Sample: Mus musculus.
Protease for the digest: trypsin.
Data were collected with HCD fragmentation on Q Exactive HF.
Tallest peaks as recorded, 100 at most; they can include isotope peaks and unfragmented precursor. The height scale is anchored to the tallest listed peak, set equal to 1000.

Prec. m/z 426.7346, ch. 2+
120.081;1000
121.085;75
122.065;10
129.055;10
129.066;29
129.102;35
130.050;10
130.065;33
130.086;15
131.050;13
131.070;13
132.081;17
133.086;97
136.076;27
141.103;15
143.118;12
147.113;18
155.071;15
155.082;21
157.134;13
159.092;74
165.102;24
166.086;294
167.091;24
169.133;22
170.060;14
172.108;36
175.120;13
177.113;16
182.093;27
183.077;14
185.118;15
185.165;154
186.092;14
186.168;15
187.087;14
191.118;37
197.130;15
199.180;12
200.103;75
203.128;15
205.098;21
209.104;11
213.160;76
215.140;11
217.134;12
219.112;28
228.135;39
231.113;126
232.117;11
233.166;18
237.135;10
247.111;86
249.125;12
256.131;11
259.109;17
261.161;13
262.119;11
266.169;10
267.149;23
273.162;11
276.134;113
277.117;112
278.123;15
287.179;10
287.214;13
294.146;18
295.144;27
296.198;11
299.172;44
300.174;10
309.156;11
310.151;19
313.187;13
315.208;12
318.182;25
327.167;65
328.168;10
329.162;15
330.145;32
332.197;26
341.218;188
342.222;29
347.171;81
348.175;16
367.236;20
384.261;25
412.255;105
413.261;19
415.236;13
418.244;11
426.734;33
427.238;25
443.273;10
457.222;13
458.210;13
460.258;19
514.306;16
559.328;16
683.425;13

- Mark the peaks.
  166.086 → y1
294.146 → y2
213.160 → b2
341.218 → b3
412.255 → b4
559.328 → b5
276.134 → y2-H2O
277.117 → y2-NH3
185.165 → a2
384.261 → a4
426.734 → precursor(2+)
172.108 → internal QA-CO
191.118 → internal AF-CO
200.103 → internal QA
219.112 → internal AF
228.135 → internal VQ
299.172 → internal VQA
347.171 → internal QAF
120.081 → F immonium
121.085 → F immonium M+1
167.091 → y1 M+1
186.168 → a2 M+1
278.123 → y2-NH3 M+1
300.174 → internal VQA M+1
342.222 → b3 M+1
348.175 → internal QAF M+1
413.261 → b4 M+1
427.238 → precursor(2+) M+1

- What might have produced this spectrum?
  LVQAFQF, very likely, 90%

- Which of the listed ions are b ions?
  b2, b3, b4 and b5.

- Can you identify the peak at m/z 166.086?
  The peak at m/z 166.086 is assigned to y1, which represents the last residue (F), charge 1+.